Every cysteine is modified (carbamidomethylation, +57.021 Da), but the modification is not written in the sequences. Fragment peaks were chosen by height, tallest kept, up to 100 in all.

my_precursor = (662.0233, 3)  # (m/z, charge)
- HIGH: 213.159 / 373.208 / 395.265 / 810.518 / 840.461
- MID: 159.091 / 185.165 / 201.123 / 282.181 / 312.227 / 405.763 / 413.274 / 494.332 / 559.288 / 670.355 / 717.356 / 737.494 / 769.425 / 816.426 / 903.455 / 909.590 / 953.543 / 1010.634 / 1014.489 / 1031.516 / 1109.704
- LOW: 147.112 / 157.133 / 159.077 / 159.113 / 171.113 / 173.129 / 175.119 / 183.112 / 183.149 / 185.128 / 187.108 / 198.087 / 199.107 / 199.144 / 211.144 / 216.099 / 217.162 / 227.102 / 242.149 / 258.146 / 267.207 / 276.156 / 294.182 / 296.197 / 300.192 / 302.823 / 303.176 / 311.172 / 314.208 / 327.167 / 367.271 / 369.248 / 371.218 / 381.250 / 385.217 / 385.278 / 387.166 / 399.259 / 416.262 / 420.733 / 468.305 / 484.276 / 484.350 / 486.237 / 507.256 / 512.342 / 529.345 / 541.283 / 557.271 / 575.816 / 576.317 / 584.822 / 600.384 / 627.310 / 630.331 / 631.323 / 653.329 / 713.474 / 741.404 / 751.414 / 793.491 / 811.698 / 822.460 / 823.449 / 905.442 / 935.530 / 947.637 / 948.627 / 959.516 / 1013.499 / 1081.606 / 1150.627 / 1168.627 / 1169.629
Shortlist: {"(ac)-KLAEWVAIQSVSAWPEK": "85%"}
Mods: acetylation on the N-terminus; Elemental formula: C93H142N22O26; Share of listed intensity explained: 35%; Bonds covered: 13 of 16; Measured neutral mass: 1983.048 Da; Order taken from the database: L2-E4, S12-A13
Annotated peaks: 147.112 [y1], 159.091 [Imm-W], 171.113 [b1], 187.108 [y3^2], 258.146 [y2-H2O], 276.156 [y2], 327.167 [b5-NH3^2], 373.208 [y3], 385.217 [b6^2], 387.166 [AEW internal], 420.733 [b7^2], 484.276 [b4], 486.237 [AEWV internal], 507.256 [y9-H2O^2], 559.288 [y4], 575.816 [b10-H2O^2], 576.317 [b10-H2O^2 13C], 584.822 [b10^2], 653.329 [b5-NH3], 670.355 [b5], 717.356 [y6], 751.414 [b6-H2O], 769.425 [b6], 816.426 [y7], 840.461 [b7], 903.455 [y8], 935.530 [b8-H2O], 953.543 [b8], 1013.499 [y9-H2O], 1014.489 [y9-NH3], 1031.516 [y9], 1081.606 [b9], 1150.627 [b10-H2O], 1168.627 [b10], 1169.629 [b10 13C]

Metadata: Sample organism: Mus musculus. Conditions of this sample: strain: C57BL/6; material: jejunum enterocytes. Protease used: trypsin. Ion dissociation was performed by HCD.